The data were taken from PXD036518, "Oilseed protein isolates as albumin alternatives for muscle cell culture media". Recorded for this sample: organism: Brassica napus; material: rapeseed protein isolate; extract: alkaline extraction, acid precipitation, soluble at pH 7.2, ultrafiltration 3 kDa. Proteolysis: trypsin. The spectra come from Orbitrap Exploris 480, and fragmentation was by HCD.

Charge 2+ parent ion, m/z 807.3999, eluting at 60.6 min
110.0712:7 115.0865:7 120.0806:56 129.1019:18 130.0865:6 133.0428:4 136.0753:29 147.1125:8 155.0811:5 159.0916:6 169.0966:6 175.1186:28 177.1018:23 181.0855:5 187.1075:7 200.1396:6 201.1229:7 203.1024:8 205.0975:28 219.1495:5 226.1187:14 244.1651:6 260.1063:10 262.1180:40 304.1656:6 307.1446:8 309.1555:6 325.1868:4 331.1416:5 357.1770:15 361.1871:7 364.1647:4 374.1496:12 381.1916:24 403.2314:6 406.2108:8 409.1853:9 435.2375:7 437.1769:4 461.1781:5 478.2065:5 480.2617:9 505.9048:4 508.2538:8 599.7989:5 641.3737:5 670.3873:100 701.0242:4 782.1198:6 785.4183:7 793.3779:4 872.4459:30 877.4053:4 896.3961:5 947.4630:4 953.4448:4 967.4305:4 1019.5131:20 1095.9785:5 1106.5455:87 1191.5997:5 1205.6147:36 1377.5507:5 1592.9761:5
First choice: GFGFVSFSDPAVIDR - 0.99
Error: -2.0 ppm
Matched intensity: 63%
Bonds covered: 10 of 14
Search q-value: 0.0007
Fragment matches: {"670.3873": "y6", "1106.5455": "y10", "120.0806": "immonium F", "262.1180": "b3", "1205.6147": "y11", "872.4459": "y8", "205.0975": "b2", "175.1186": "y1", "381.1916": "a4", "177.1018": "a2", "1019.5131": "y9", "480.2617": "a5", "409.1853": "b4", "508.2538": "b5", "785.4183": "y7", "187.1075": "VS internal", "169.0966": "PA internal", "403.2314": "y3", "304.1656": "GFV internal"}